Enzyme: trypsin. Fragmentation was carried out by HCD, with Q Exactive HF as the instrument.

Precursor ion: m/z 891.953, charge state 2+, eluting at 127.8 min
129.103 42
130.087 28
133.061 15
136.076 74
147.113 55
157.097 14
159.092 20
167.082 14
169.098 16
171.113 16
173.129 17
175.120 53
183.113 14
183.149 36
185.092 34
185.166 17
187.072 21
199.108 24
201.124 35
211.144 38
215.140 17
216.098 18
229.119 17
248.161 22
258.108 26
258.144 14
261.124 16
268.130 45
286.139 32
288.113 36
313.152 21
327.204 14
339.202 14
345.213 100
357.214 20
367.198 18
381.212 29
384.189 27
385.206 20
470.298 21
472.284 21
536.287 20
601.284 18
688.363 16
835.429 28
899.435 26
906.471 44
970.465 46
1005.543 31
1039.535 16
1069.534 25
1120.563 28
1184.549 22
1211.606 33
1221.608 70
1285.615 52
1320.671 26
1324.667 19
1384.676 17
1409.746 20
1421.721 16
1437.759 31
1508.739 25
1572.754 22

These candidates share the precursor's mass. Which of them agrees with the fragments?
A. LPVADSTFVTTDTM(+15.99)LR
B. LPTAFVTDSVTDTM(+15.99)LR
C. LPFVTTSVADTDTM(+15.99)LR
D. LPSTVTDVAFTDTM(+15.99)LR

D: LPSTVTDVAFTDTM(+15.99)LR.

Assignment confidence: very strong
Peaks accounted for: 175.120: y1+ | 536.287: y4+ | 899.435: y7+ | 970.465: y8+ | 1069.534: y9+ | 1184.549: y10+ | 1285.615: y11+ | 1384.676: y12+ | 1572.754: y14+ | 211.144: b2+ | 472.284: y4-CH4SO+ | 688.363: y6-CH4SO+ | 835.429: y7-CH4SO+ | 906.471: y8-CH4SO+ | 1005.543: y9-CH4SO+ | 1120.563: y10-CH4SO+ | 1221.608: y11-CH4SO+ | 1320.671: y12-CH4SO+ | 1421.721: y13-CH4SO+ | 381.212: b4-H2O+ | 183.149: a2+ | 268.130: internal-PST-H2O | 286.139: internal-PST | 385.206: internal-PSTV | 601.284: internal-PSTVTD